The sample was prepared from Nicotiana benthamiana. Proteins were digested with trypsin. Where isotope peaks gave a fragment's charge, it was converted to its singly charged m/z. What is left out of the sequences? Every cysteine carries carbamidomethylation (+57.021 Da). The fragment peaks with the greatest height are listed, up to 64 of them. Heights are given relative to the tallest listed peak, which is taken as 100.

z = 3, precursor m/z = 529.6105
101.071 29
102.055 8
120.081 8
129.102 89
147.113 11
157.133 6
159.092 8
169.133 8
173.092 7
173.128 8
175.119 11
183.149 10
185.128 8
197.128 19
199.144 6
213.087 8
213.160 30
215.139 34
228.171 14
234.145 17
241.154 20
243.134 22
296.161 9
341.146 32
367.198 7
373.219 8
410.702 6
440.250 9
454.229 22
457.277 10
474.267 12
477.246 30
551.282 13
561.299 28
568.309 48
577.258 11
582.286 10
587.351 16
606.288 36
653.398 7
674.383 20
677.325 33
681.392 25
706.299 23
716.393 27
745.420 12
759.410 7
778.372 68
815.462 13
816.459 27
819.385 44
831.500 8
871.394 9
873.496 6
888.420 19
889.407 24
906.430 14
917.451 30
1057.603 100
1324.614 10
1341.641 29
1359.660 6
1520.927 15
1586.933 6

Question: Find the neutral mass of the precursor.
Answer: 1585.810 Da, obtained as 3 × (m/z − 1.00728).

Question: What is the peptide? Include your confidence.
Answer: KVPDQLQTAEGWSK, probability 0.99

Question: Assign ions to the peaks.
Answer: [(101.07, "immonium Q"), (102.06, "immonium E"), (129.10, "y(1)-H2O"), (147.11, "y(1)"), (159.09, "immonium W"), (228.17, "b(2)"), (234.15, "y(2)"), (341.15, "internal PDQ"), (440.25, "b(4)"), (454.23, "internal PDQL"), (477.25, "y(4)"), (551.28, "b(5)-NH3"), (568.31, "b(5)"), (582.29, "internal PDQLQ"), (606.29, "y(5)"), (653.40, "a(6)"), (677.33, "y(6)"), (681.39, "b(6)"), (778.37, "y(7)"), (888.42, "y(8)-H2O"), (889.41, "y(8)-NH3"), (906.43, "y(8)"), (1341.64, "y(12)-H2O"), (1359.66, "y(12)")]

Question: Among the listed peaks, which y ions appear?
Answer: y1, y2, y4, y5, y6, y7, y8 and y12.

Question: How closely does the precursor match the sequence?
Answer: Using the theoretical m/z of 529.6106, one obtains an error of -0.2 ppm.